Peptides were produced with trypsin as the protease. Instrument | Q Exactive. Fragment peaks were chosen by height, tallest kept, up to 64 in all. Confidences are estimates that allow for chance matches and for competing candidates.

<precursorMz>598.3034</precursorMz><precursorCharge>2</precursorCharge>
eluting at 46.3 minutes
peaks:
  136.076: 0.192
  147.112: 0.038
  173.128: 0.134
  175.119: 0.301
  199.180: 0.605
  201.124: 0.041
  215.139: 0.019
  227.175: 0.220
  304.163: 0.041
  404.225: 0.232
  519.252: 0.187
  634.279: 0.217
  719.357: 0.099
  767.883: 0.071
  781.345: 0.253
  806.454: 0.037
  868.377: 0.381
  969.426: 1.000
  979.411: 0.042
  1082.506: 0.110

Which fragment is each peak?
175.119 y1
404.225 y4
519.252 y5
634.279 y6
781.345 y7
868.377 y8
969.426 y9
1082.506 y10
227.175 b2
199.180 a2
215.139 int. LT

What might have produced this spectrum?
ILTSFDDASAR 99%